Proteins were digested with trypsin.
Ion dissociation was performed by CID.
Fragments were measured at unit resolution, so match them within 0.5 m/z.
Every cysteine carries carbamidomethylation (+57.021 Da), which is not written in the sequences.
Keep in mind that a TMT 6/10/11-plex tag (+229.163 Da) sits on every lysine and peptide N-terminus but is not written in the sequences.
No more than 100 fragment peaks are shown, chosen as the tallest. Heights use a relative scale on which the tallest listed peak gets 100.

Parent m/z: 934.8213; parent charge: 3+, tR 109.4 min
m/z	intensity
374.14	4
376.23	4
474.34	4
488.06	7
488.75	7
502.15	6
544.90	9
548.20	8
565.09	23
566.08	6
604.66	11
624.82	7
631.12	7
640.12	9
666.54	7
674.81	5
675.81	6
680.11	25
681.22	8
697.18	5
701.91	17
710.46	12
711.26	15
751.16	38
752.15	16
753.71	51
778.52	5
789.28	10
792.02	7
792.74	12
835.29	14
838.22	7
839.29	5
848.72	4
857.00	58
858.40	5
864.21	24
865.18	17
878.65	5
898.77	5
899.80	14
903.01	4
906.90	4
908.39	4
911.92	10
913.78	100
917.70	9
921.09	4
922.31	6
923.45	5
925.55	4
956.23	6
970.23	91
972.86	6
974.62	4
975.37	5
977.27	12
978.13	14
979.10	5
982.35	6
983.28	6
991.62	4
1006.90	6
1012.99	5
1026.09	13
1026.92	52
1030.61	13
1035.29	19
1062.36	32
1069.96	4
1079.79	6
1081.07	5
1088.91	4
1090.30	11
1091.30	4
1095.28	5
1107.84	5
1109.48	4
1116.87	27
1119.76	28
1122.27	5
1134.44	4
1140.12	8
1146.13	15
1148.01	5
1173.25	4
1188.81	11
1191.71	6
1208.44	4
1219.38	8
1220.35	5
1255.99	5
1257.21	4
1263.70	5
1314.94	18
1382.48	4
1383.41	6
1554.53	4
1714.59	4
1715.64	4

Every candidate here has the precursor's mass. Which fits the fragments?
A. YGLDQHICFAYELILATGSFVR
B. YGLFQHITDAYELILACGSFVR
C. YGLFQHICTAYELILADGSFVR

The peptide is YGLFQHICTAYELILADGSFVR (C). Matching the b and y ions to the spectrum gives 8 for A, 14 for B and 32 for C.

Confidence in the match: near certain
Marked peaks:
  913.78 b13²⁺
  970.23 b14²⁺
  857.00 b12²⁺
  1026.92 b15²⁺
  751.16 y7
  1062.36 b16²⁺
  1119.76 b17²⁺
  680.11 y6
  864.21 y8
  565.09 y5
  1314.94 b21²⁺
  752.15 y7 iso1
  711.26 b10²⁺
  792.74 b11²⁺
  977.27 y9
  1090.30 y10
  544.90 b7²⁺
  681.22 y6 iso1
  1219.38 y11
  838.22 b5
  566.08 y5 iso1
  1148.01 b18²⁺
  975.37 b6
  839.29 b5 iso1
  1220.35 y11 iso1
  1714.59 y15
  1091.30 y10 iso1
  1554.53 y14
  1715.64 y15 iso1
  1382.48 y12